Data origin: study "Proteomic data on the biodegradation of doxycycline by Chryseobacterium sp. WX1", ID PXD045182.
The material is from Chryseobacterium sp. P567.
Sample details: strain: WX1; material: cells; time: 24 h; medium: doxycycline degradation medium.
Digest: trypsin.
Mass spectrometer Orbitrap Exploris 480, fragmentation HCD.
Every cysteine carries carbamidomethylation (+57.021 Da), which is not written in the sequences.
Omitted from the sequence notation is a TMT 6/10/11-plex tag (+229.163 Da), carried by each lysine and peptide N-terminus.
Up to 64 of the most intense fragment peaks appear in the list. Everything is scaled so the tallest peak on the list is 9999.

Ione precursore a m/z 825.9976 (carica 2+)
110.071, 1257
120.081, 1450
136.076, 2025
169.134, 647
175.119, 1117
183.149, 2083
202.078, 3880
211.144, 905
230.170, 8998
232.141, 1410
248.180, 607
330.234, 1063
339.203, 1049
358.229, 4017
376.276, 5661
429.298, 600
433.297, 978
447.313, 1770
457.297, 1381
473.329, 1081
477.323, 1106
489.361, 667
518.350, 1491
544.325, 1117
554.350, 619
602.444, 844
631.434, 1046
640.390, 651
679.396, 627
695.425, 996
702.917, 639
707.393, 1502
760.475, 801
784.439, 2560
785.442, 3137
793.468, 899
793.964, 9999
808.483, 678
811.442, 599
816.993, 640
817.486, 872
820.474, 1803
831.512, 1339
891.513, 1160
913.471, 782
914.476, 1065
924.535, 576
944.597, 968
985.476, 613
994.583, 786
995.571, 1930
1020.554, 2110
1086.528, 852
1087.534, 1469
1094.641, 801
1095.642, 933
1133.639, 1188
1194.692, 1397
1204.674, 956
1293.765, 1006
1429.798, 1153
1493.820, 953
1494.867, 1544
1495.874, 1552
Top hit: QVSYLAELAAK - 0.99
Molecular formula: C70[13C]8H129N15[15N]2O21 | Monoisotopic mass: 1649.9758 Da | Precursor mass error: +2.9 ppm | Bond coverage: 10 of 10 | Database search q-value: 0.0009 | Precursor neutral mass: 1649.981 Da | Stretches of unproven order: none
Assignments:
136.076	immonium Y
230.170	whole tag
330.234	a1+
358.229	b1+
376.276	y1+
429.298	a2+
447.313	y2+
457.297	b2+
518.350	y3+
544.325	b3+
631.434	y4+
679.396	a4+
707.393	b4+
760.475	y5+
816.993	p-H2O++
817.486	p-NH3++
820.474	b5+
831.512	y6+
891.513	b6+
944.597	y7+
1020.554	b7+
1133.639	b8+
1194.692	y9+
1204.674	b9+
1293.765	y10+